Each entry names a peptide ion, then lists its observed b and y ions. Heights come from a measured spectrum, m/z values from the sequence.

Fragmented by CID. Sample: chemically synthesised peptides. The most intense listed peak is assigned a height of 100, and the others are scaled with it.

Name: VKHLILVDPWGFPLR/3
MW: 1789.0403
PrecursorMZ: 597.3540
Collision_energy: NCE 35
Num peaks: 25
365.2296 1 b3
385.2558 9 y3
388.2161 6 y6++
402.2787 8 b7++
436.7425 100 y7++
459.7922 35 b8++
478.3136 3 b4
494.2560 16 y8++
508.3186 3 b9++
532.3242 8 y4
543.7902 3 y9++
589.3456 27 y5
629.8690 7 b11++
656.8743 5 y11++
703.4032 11 b12++
704.4818 10 b6
713.4163 2 y12++
751.9296 4 b13++
775.4250 6 y6
781.9457 4 y13++
803.5502 10 b7
808.4716 4 b14++
872.4777 17 y7
918.5771 26 b8
987.5047 6 y8

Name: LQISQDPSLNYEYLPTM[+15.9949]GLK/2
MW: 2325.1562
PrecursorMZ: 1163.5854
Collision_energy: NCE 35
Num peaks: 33
355.2340 3 b3
442.2660 2 b4
464.2537 2 y4
565.3014 3 y5
570.3246 4 b5
615.8074 1 y10++
662.3542 100 y6
685.3515 28 b6
775.4382 34 y7
782.4043 2 b7
821.4133 10 y14++
869.4363 5 b8
878.9268 3 y15++
938.5016 21 y8
942.9561 4 y16++
982.5204 22 b9
986.4720 19 y17++
1043.0140 32 y18++
1067.5442 21 y9
1096.5634 10 b10
1107.0433 3 y19++
1230.6075 19 y10
1259.6266 10 b11
1344.6504 34 y11
1388.6692 8 b12
1457.7345 10 y12
1544.7665 4 y13
1551.7325 21 b13
1641.8192 86 y14
1664.8167 52 b14
1756.8462 22 y15
1884.9048 3 y16
1971.9368 5 y17

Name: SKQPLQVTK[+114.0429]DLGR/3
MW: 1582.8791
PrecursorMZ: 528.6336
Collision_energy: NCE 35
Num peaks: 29
175.1190 3 y1
216.1343 26 b2
232.1404 12 y2
341.6978 6 b6++
344.1928 34 b3
345.2245 30 y3
351.6983 9 y5++
391.2320 7 b7++
402.2221 23 y6++
441.2456 5 b4
441.7558 10 b8++
451.7563 34 y7++
460.2514 30 y4
515.7856 14 y8++
554.3297 18 b5
562.8248 14 b9++
572.3276 8 y9++
620.8541 100 y10++
676.8802 57 b11++
682.3882 13 b6
684.8834 35 y11++
702.3893 22 y5
705.3910 6 b12++
748.9308 2 y12++
781.4567 14 b7
803.4370 26 y6
882.5043 2 b8
902.5054 12 y7
1030.5640 2 y8

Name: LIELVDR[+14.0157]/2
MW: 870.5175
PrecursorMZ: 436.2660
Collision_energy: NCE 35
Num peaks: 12
189.1346 2 y1
227.1754 35 b2
304.1616 7 y2
323.1819 1 y5++
356.2180 13 b3
379.7240 1 y6++
403.2299 16 y3
469.3021 8 b4
516.3140 17 y4
568.3705 4 b5
645.3566 100 y5
758.4407 2 y6

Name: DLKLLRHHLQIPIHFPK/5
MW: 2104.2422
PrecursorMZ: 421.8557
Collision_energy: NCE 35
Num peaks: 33
147.1128 3 y1
229.1183 3 b2
244.1656 14 y2
264.6501 14 y4++
338.5383 7 b8+++
364.8903 31 y9+++
369.7185 14 y6++
370.2449 10 b6++
376.2330 10 b9+++
391.2340 28 y3
410.5766 17 y10+++
426.2605 10 y7++
438.7743 34 b7++
456.6139 31 b11+++
470.2973 100 b4
488.9648 21 b12+++
490.2898 7 y8++
507.3038 66 b8++
508.2966 7 y12+++
526.6595 3 b13+++
528.2929 14 y4
545.9913 7 y13+++
546.8318 7 y9++
563.8458 7 b9++
572.3458 21 b14+++
583.3813 10 b5
621.3686 7 b15+++
626.3843 10 y15+++
627.8751 14 b10++
684.4172 41 b11++
738.4297 17 y6
739.4825 7 b6
789.4855 21 b13++

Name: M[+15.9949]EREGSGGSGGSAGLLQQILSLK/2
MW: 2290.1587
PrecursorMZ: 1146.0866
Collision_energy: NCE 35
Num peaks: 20
460.3130 40 y4
829.5142 20 y7
859.8918 40 b18++
907.3574 40 b9
916.4338 40 b19++
942.5983 40 y8
964.3789 20 b10
972.9758 20 b20++
1008.0476 100 y21++
1016.4918 20 b21++
1055.6823 20 y9
1073.0338 40 b22++
1112.7037 20 y10
1179.4695 20 b13
1349.5751 40 b15
1462.6591 60 b16
1590.7177 40 b17
1718.7762 20 b18
1831.8604 40 b19
1944.9443 40 b20

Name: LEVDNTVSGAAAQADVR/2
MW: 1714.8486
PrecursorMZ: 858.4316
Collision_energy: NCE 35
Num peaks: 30
274.1874 14 y2
342.2024 2 b3
389.2143 7 y3
457.2293 4 b4
460.2514 14 y4
522.7753 1 y11++
571.2722 4 b5
573.2991 2 y12++
588.3100 27 y5
659.3471 42 y6
672.3199 11 b6
687.8340 2 y14++
730.3842 44 y7
737.3682 11 y15++
771.3883 13 b7
801.4213 17 y8
915.4418 3 b9
945.4749 100 y10
986.4789 13 b10
1044.5432 29 y11
1057.5160 15 b11
1128.5531 11 b12
1145.5909 12 y12
1256.6117 13 b13
1259.6339 9 y13
1327.6488 9 b14
1374.6608 8 y14
1442.6758 10 b15
1473.7292 1 y15
1541.7441 5 b16

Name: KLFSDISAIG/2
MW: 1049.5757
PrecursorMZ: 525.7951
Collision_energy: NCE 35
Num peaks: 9
189.1234 6 y2
347.1925 3 y4
389.2547 2 b3
431.7371 12 b8++
488.2791 100 b9++
662.3356 1 y7
704.3978 7 b6
791.4298 2 b7
862.4669 56 b8

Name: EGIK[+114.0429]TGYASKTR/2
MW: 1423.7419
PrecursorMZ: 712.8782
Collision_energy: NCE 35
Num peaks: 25
276.1666 11 y2
300.1554 4 b3
363.2007 1 y6++
404.2616 10 y3
442.2352 2 y8++
491.2936 22 y4
511.2511 2 b9++
542.2933 5 b4
562.3307 28 y5
563.3042 56 y9++
575.2986 2 b10++
619.8462 20 y10++
625.8224 3 b11++
643.3409 8 b5
648.3569 37 y11++
700.3624 5 b6
725.3940 7 y6
782.4155 67 y7
863.4258 6 b7
883.4632 100 y8
934.4629 4 b8
1021.4949 2 b9
1125.6011 8 y9
1149.5898 5 b10
1250.6376 3 b11

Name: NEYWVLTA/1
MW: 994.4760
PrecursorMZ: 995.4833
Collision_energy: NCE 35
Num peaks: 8
407.1561 8 b3
589.3344 6 y5
593.2354 22 b4
692.3038 54 b5
752.3978 4 y6
805.3879 81 b6
881.4404 2 y7
906.4356 100 b7